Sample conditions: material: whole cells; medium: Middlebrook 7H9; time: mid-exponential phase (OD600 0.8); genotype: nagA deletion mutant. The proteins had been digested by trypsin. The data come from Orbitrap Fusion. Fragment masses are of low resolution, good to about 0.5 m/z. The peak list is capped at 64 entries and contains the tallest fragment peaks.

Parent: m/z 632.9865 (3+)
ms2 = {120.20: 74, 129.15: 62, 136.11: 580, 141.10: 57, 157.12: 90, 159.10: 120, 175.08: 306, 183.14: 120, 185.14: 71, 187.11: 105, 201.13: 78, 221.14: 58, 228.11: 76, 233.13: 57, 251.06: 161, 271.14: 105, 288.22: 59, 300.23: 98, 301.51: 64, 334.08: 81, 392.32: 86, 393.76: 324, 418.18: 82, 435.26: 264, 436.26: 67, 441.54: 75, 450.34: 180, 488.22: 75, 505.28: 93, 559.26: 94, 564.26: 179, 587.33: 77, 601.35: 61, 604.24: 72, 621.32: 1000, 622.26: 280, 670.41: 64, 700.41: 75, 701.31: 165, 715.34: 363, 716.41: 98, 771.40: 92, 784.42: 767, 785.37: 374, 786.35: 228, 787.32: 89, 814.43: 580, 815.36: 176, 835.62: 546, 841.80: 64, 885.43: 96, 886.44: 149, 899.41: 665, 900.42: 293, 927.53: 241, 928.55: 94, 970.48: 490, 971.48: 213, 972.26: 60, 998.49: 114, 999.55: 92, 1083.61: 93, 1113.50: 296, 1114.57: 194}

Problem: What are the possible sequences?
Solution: GGITDRDVLADYGEFLR
Posterior probability: 99%

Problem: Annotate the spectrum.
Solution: 175.08 [y1 +R]; 288.22 [y2 +L]; 435.26 [y3 +F]; 564.26 [y4 +E]; 621.32 [y5 +G]; 784.42 [y6 +Y]; 899.41 [y7 +D]; 450.34 [y7 2+]; 970.48 [y8 +A]; 1083.61 [y9 +L]; 835.62 [y14 2+]; 228.11 [b3 +GGI]; 715.34 [b7]; 814.43 [b8 +V]; 927.53 [b9 +L]; 998.49 [b10 +A]; 1113.50 [b11 +D]; 157.12 [y1-H2O]; 271.14 [y2-NH3]; 418.18 [y3-NH3]; 604.24 [y5-NH3]; 120.20 [imm F]; 136.11 [imm Y]; 436.26 [y3 iso1]; 622.26 [y5 iso1]; 716.41 [b7 iso1]; 785.37 [y6 iso1]; 815.36 [b8 iso1]; 900.42 [y7 iso1]; 928.55 [b9 iso1]; 971.48 [y8 iso1]; 999.55 [b10 iso1]; 1114.57 [b11 iso1]

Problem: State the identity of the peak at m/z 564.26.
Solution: The peak at m/z 564.26 is y4: the last 4 residues (EFLR), charge 1+.

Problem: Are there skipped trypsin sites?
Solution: Missed cleavages: 1; C-terminal to R6.

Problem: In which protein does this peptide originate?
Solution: Phosphomannomutase/phosphoglucomutase (MSMEG_1834, A0QTG6), residues 149 to 165.

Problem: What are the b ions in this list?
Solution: b3, b7, b8, b9, b10 and b11.